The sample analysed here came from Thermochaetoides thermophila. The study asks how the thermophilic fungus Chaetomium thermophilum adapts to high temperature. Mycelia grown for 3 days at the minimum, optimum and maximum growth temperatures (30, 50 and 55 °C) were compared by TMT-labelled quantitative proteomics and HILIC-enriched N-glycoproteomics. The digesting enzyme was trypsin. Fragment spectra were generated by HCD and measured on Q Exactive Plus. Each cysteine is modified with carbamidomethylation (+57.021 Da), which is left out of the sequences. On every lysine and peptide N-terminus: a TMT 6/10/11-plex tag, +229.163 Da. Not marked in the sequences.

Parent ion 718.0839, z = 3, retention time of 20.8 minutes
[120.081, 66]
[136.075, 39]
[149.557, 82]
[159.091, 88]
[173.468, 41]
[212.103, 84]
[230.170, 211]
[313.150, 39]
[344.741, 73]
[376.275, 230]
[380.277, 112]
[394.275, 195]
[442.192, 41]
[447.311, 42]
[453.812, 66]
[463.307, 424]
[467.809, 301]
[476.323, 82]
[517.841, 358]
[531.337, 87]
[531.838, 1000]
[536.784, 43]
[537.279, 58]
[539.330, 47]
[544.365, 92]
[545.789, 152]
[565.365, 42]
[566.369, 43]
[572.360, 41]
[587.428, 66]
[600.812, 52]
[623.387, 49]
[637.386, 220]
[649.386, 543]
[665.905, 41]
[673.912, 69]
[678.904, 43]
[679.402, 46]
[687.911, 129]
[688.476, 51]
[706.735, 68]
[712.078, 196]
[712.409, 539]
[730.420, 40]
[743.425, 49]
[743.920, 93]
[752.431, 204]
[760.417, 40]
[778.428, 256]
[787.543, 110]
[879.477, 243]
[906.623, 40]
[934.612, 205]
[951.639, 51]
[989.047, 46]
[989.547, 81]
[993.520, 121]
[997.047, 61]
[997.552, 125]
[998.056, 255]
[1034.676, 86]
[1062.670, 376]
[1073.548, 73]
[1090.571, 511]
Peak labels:
- 376.275: y(1) +K
- 463.307: y(2) +S
- 649.386: y(3) +W
- 778.428: y(4) +E
- 879.477: y(5) +T
- 993.520: y(6) +N
- 1090.571: y(7) +P
- 545.789: y(7)++
- 587.428: b(1) +K
- 688.476: b(2) +T
- 344.741: b(2)++
- 787.543: b(3) +V
- 394.275: b(3)++
- 934.612: b(4) +F
- 467.809: b(4)++
- 1062.670: b(5) +Q
- 531.838: b(5)++
- 637.386: b(7)++ +PN
- 687.911: b(8)++ +T
- 752.431: b(9)++ +E
- 760.417: y(4)-H2O
- 1073.548: y(7)-NH3
- 536.784: y(7)-H2O++
- 537.279: y(7)-NH3++
- 600.812: y(8)-H2O++
- 678.904: b(8)-H2O++
- 679.402: b(8)-NH3++
- 743.425: b(9)-H2O++
- 743.920: b(9)-NH3++
- 1034.676: a(5)
- 712.078: precursor-H2O+++
- 712.409: precursor-NH3+++
- 212.103: internal-PN
- 313.150: internal-PNT
- 442.192: internal-PNTE
- 120.081: Imm-F
- 159.091: Imm-W
- 230.170: whole tag
Likeliest peptide: KTVFQPNTEWSK
P(correct): 99%
Theoretical neutral mass: 2151.2297 Da
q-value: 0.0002
Protein: CTP synthase (CTHT_0000390, G0RXU2)
Protein positions: 458-469
Observed mass: 2151.230 Da
Order not shown by the fragments: none